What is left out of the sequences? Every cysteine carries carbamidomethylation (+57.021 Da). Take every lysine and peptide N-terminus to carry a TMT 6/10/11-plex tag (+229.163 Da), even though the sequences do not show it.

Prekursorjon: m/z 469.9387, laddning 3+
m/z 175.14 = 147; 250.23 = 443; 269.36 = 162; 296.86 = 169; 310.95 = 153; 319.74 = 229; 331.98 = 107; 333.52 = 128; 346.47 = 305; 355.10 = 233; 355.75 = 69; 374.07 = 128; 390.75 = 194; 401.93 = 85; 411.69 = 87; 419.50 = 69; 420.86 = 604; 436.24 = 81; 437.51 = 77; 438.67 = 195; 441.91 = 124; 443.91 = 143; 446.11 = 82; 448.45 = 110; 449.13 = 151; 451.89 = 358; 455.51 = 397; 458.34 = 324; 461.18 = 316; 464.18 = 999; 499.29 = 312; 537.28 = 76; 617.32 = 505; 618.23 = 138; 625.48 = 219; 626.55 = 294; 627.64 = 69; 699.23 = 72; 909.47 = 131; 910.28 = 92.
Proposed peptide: VAHTAAEPARR
Reliability: secure
Theoretical neutral mass: 1406.7945 Da
Precursor error: -0.2 ppm
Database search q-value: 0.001
Source protein: Emopamil-binding protein (PAPYR_9597, A0ABQ8UDK0)
Residues: 192-202
Neutral mass: 1406.794 Da
Ions assigned: 175.14 y1, 250.23 y4++, 269.36 b3++, 319.74 b4++, 346.47 b5-H2O++, 390.75 b6++, 436.24 y8++, 455.51 b7++, 464.18 precursor-H2O+++, 499.29 y4, 537.28 b3, 617.32 b10++, 699.23 y6, 909.47 b7, 910.28 b7 iso1

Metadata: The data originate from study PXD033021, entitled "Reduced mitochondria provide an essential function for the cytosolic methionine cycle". The material is from Paratrimastix pyriformis. Conditions of this sample: material: cells; tmt channels: differential centrifugation subcellular fractions (LOPIT). Digestion of the proteins employed trypsin. Note that the data were acquired on Orbitrap Fusion with CID fragmentation. MS2 resolution: low (0.5 m/z tolerance).